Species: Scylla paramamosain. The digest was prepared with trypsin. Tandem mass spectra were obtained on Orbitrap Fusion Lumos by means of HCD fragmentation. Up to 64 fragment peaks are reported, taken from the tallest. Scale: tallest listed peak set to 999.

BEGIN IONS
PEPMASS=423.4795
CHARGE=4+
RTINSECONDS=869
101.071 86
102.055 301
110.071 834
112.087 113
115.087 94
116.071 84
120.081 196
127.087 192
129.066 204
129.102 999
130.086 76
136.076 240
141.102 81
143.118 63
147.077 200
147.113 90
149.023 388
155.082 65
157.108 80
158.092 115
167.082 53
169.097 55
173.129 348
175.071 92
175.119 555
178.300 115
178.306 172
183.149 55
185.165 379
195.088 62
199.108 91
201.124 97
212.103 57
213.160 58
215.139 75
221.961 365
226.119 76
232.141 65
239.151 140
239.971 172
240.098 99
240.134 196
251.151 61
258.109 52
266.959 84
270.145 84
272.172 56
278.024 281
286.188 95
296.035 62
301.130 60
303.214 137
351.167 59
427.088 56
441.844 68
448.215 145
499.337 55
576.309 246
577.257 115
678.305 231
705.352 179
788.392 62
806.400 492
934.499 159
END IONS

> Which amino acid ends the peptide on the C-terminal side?
Lysine (K)

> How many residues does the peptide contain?
Length: 15 residues.

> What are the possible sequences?
VISSIEQKTEGSERK, 0.99

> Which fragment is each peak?
Q immonium = 101.071 | E immonium = 102.055 | R-NH3 immonium = 112.087 | y1-H2O = 129.102 | y1-NH3 = 130.086 | y1 = 147.113 | a2 = 185.165 | b2 = 213.160 | y2-NH3 = 286.188 | y2 = 303.214 | y5 = 576.309 | y6 = 705.352 | y7-H2O = 788.392 | y7 = 806.400 | y8 = 934.499

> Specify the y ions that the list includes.
y1, y2, y5, y6, y7 and y8.

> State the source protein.
14-3-3 protein zeta (H9C3G6), residues 62 to 76; number of other genes with the same peptide: 2.

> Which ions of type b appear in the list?
b2.